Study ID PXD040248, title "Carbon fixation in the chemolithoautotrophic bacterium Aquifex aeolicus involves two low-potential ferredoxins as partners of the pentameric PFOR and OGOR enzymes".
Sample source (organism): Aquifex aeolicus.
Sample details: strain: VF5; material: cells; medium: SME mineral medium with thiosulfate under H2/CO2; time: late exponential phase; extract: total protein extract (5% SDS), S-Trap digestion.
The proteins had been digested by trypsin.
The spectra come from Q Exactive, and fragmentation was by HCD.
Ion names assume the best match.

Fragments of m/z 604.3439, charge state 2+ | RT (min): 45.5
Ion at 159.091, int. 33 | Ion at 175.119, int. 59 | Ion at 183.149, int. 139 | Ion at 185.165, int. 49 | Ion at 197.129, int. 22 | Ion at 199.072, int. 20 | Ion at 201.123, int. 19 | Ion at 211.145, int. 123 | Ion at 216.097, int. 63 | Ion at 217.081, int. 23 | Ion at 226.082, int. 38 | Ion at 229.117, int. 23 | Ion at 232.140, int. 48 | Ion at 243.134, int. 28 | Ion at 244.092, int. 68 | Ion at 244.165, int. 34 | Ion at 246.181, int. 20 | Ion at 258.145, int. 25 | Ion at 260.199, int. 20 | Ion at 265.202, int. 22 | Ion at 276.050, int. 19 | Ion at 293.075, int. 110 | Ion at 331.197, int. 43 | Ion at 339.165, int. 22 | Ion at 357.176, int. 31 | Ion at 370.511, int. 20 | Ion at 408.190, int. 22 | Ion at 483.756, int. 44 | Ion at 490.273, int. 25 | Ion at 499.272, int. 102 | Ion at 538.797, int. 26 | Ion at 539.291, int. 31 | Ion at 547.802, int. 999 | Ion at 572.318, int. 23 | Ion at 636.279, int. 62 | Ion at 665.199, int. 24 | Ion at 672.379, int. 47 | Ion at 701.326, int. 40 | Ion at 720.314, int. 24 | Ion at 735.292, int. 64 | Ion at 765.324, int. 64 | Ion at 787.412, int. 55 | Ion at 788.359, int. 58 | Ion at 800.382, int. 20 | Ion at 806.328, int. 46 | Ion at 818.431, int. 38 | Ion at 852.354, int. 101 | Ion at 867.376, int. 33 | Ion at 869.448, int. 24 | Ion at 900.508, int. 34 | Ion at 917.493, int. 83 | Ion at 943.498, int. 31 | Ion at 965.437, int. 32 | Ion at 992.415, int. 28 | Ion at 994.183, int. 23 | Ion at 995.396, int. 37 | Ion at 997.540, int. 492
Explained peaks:
244.17  y2
672.38  y6
787.41  y7
997.54  y9
499.27  y9^2+
547.80  y10^2+
211.15  b2
490.27  y9-H2O^2+
538.80  y10-H2O^2+
539.29  y10-NH3^2+
183.15  a2
201.12  LD-CO internal
216.10  SQ internal
229.12  LD internal
Putative peptide: IPPLDSQGRPK (0.98)
Monoisotopic mass: 1206.6721 Da | Precursor error: +1.0 ppm | Order not shown by the fragments: P3-L4, S6-R9, P10-K11